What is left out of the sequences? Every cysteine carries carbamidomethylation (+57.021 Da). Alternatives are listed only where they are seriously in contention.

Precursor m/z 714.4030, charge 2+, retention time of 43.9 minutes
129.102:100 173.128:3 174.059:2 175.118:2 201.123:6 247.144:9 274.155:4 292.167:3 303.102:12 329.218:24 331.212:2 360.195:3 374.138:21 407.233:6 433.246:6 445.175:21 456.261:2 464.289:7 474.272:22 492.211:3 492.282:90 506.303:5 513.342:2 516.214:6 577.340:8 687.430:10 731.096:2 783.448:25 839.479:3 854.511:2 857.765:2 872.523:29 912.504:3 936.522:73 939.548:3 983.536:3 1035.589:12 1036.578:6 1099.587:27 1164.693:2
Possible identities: {"SLKYPYVAVM[+15.9949]LK": "99%"}
Modifications: oxidation on M10 | Explained intensity: 75% | Bonds covered: 7 of 11 | Neutral mass: 1426.791 Da | Order taken from the database: S1-L2, Y6-V7, M10-K12
Peak annotations: 129.102 y1-H2O, 173.128 a2, 201.123 b2, 292.167 int. KY, 329.218 b3, 360.195 int. PYV, 407.233 y3, 433.246 int. YVAV, 464.289 a4, 474.272 b4-H2O, 492.282 b4, 506.303 y4, 513.342 y5-CH4SO, 577.340 y5, 839.479 y7, 872.523 y8-CH4SO, 936.522 y8, 1035.589 y9-CH4SO, 1099.587 y9

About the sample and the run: Origin (species): Homo sapiens. The proteins were cleaved with trypsin. Ion dissociation was performed by HCD.